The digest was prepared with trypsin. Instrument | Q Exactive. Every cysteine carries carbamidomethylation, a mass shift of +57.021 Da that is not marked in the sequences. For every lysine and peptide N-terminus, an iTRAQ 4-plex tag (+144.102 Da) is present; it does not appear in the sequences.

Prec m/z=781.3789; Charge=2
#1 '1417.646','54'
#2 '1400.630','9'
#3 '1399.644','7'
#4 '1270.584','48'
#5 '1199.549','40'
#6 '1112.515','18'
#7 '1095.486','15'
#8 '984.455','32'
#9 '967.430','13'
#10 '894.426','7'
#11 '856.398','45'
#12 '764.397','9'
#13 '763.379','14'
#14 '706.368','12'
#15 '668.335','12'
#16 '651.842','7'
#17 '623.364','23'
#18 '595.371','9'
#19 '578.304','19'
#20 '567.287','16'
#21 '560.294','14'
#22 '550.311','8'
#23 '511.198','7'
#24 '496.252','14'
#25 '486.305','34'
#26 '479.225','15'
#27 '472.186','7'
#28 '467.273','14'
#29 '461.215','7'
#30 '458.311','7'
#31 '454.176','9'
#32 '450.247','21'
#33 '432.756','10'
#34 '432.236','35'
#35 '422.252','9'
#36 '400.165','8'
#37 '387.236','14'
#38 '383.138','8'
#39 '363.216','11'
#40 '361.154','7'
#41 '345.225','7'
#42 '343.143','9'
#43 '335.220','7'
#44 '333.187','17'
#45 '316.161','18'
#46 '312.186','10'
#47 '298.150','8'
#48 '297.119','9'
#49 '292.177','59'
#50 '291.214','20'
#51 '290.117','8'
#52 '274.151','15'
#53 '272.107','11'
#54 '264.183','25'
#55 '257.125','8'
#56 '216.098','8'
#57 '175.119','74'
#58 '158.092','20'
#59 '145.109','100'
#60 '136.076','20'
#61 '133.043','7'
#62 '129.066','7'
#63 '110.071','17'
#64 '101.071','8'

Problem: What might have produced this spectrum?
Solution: FASQQGMTAYGTR, almost certain, 99%

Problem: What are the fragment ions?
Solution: [(101.07, "Imm-Q"), (136.08, "Imm-Y"), (145.11, "tag ion"), (158.09, "y(1)-NH3"), (175.12, "y(1)"), (216.10, "internal SQ"), (257.13, "internal QQ"), (264.18, "a(1)"), (272.11, "internal GMT-H2O"), (290.12, "internal GMT"), (292.18, "b(1)"), (316.16, "y(3)-NH3"), (333.19, "y(3)"), (335.22, "a(2)"), (361.15, "internal GMTA"), (363.22, "b(2)"), (422.25, "a(3)"), (432.24, "b(3)-H2O"), (450.25, "b(3)"), (479.23, "y(4)-NH3"), (496.25, "y(4)"), (550.31, "a(4)"), (560.29, "b(4)-H2O"), (567.29, "y(5)"), (578.30, "b(4)"), (668.34, "y(6)"), (706.37, "b(5)"), (763.38, "b(6)"), (856.40, "y(8)"), (894.43, "b(7)"), (967.43, "y(9)-NH3"), (984.46, "y(9)"), (1095.49, "y(10)-NH3"), (1112.52, "y(10)"), (1199.55, "y(11)"), (1270.58, "y(12)")]

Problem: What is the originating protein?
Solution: Calponin-1 (Cnn1, Q08091), residues 173 to 185.

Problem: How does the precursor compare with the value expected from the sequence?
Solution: Computed m/z 781.3811, giving -2.8 ppm error.

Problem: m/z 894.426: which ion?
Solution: That's b(7) at m/z 894.426, in other words the first 7 residues (FASQQGM), charge 1+.